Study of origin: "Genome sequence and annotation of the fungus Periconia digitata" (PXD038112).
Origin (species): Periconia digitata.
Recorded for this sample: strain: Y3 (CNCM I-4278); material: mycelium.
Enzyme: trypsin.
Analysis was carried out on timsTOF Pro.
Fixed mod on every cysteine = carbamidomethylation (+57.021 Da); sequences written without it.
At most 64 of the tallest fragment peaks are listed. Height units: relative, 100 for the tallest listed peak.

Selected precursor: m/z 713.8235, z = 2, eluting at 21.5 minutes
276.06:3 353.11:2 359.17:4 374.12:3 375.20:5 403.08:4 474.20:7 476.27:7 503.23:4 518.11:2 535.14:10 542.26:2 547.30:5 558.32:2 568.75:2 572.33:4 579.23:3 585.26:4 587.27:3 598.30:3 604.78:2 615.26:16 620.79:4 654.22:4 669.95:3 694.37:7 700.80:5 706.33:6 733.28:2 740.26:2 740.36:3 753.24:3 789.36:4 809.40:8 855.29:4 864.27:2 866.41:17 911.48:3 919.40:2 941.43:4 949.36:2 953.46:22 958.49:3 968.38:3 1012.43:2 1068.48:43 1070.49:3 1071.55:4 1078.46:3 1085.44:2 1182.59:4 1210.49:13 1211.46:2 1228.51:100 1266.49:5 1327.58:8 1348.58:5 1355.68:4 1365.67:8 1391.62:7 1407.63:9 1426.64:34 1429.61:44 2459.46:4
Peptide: VVCDSGDFATIDK
Reliability: very strong, 99%
Molecular formula: C60H95N15O23S
Calculated monoisotopic mass: 1425.6446 Da
Error: -8.5 ppm
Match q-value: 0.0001
Taxon: Periconia digitata
Termini: one end was not made by the enzyme
Ion assignments: 1228.51 [y11] | 1068.48 [y10] | 953.46 [y9] | 866.41 [y8] | 1210.49 [y11-H2O] | 809.40 [y7] | 1327.58 [y12] | 476.27 [y4] | 474.20 [b4] | 694.37 [y6] | 547.30 [y5] | 359.17 [b3] | 276.06 [int CD] | 733.28 [b7]